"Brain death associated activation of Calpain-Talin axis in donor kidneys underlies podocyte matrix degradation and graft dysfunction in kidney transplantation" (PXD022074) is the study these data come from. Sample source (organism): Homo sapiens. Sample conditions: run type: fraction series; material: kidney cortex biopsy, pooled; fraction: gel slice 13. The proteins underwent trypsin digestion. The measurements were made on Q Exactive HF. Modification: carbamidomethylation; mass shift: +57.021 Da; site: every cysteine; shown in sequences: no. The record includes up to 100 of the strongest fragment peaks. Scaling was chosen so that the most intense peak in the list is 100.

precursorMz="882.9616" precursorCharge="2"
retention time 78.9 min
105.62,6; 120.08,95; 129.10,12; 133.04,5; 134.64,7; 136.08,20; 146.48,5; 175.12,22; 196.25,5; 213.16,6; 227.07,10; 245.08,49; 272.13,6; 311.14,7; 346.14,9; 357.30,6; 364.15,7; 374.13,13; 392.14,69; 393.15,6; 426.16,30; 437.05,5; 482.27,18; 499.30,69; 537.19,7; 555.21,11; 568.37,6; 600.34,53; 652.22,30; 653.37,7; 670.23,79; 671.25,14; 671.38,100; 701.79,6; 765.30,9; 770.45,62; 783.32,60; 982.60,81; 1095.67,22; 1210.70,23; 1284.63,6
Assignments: {"175.12": "y1", "499.30": "y4", "600.34": "y5", "671.38": "y6", "770.45": "y7", "982.60": "y9", "1095.67": "y10", "1210.70": "y11", "245.08": "b2", "392.14": "b3", "555.21": "b4", "670.23": "b5", "783.32": "b6", "272.13": "y2-NH3", "482.27": "y4-NH3", "653.37": "y6-H2O", "227.07": "b2-H2O", "374.13": "b3-H2O", "537.19": "b4-H2O", "652.22": "b5-H2O", "765.30": "b6-H2O", "364.15": "a3", "213.16": "int. IV", "311.14": "int. FY", "426.16": "int. DFY", "120.08": "F immonium", "136.08": "Y immonium"}
Putative peptide: [+42.0106]-SDFYDIVLVATPLNR (prob. 0.85); none of these (prob. 0.15)
Calculated monoisotopic mass: 1763.9094 Da | Mass error: -0.4 ppm | Bonds covered: 10 of 14 | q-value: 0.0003 | Taxon: Homo sapiens | Observed mass: 1763.909 Da